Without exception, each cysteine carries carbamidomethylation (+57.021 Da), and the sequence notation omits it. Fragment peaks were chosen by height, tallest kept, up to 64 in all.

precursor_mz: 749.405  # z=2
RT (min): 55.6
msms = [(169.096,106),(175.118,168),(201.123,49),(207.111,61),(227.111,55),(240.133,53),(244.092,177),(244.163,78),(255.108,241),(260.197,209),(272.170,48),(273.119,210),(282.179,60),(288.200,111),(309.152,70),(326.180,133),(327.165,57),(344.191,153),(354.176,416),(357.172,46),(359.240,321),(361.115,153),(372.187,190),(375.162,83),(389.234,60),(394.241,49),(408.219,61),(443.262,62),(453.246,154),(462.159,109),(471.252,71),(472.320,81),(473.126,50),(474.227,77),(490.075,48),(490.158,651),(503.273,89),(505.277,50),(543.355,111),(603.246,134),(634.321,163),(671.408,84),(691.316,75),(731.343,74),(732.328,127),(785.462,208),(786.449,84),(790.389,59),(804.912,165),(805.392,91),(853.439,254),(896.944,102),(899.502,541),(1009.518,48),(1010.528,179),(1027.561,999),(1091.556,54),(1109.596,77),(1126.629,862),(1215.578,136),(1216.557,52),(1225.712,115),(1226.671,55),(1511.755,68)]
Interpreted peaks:
175.118  y(1)
201.123  int TV
255.108  b(4)-H2O
273.119  b(4)
288.200  y(2)
344.191  a(5)
354.176  b(5)-H2O
359.240  y(3)
372.187  b(5)
443.262  a(6)
453.246  b(6)-H2O
471.252  b(6)
472.320  y(4)
543.355  y(5)
671.408  y(6)
785.462  y(7)
899.502  y(8)
1010.528  y(9)-NH3
1027.561  y(9)
1109.596  y(10)-NH3
1126.629  y(10)
1225.712  y(11)
Putative peptide: GGGTVVQNNQAIALR
Est. probability: 99%
Modifications: none
Elemental formula: C62H108N22O21
Share of listed intensity explained: 55%
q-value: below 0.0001
Neutral mass: 1496.795 Da
Order not fixed by the main ion series: G1-T4

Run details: The sample was sourced from Cricetulus griseus. Sample details: strain: CHO-K1 (monoclonal antibody producing); material: cells; medium: SFM-II; treatment: temperature shift to 31 °C. Enzymatic digestion was performed using trypsin. Instrument = Orbitrap Eclipse; fragmentation = HCD.